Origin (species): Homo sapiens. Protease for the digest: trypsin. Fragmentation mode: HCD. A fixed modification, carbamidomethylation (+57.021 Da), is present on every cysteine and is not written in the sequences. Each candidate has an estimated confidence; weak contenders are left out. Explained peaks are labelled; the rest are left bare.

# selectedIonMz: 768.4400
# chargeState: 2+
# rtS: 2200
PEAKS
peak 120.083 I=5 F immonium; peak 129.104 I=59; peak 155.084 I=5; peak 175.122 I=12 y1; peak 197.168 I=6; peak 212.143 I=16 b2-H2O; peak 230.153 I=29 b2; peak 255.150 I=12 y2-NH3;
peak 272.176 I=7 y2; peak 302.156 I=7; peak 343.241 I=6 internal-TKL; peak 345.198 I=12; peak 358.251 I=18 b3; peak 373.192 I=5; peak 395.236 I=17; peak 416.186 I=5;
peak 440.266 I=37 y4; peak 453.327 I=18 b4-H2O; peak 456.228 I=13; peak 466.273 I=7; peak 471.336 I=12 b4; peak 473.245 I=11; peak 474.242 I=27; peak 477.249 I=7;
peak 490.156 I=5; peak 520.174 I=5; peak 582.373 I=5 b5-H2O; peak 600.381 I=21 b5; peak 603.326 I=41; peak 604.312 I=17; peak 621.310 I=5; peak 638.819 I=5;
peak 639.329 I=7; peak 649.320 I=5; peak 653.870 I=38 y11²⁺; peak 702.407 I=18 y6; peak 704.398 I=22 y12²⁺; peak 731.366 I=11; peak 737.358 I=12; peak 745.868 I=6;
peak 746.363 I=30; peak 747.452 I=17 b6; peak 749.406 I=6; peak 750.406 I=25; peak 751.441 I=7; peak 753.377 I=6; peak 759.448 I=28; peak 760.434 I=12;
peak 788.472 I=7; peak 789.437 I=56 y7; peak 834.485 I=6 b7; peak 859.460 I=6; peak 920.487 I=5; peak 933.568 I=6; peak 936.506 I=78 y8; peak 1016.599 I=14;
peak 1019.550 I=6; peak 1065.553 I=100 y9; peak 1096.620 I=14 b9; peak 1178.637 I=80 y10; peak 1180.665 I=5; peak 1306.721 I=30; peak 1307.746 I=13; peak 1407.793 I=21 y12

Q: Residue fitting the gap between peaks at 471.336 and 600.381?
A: Taking the difference yields 129.045, in agreement with glutamate (E), residue mass 129.043.

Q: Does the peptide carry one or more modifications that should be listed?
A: Negative.

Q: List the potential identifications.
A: KTKLEFSVYPAPR (prob. 99%)

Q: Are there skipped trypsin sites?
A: Yes; the enzyme missed 2, after K1 and K3.

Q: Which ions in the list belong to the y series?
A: y1, y2, y4, y6, y7, y8, y9, y10, y11 and y12.

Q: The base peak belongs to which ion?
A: The peak at m/z 1065.553 is y9: the last 9 residues (EFSVYPAPR), charge 1+.

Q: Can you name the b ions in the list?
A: b2, b3, b4, b5, b6, b7 and b9.